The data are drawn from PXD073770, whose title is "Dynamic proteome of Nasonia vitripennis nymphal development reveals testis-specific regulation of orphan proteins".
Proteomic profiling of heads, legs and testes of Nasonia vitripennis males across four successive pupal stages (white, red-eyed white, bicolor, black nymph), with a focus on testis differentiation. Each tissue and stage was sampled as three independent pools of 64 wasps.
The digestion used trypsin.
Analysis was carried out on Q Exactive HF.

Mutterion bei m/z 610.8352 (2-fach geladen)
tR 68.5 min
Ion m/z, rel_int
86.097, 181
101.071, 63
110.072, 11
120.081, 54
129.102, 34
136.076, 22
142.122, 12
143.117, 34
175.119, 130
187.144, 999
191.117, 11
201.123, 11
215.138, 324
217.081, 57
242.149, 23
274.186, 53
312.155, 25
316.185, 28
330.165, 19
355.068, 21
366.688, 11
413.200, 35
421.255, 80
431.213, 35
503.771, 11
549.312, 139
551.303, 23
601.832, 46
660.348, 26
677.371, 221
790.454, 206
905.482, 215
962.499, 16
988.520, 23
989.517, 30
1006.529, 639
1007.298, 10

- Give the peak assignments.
  immonium L/I at 86.097; immonium Q at 101.071; immonium F at 120.081; y1 at 175.119; a2 at 187.144; b2 at 215.138; internal-TD at 217.081; internal-LQ at 242.149; y2 at 274.186; internal-LTD-H2O at 312.155; b3 at 316.185; internal-LTD at 330.165; b4-H2O at 413.200; y3 at 421.255; b4 at 431.213; y8^2+ at 503.771; y4 at 549.312; y9-H2O^2+ at 551.303; precursor-H2O^2+ at 601.832; y5-NH3 at 660.348; y5 at 677.371; y6 at 790.454; y7 at 905.482; y8-H2O at 988.520; y8 at 1006.529

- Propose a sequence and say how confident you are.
  TLTDLQQFVR (near certain)

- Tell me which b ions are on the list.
  b2, b3 and b4.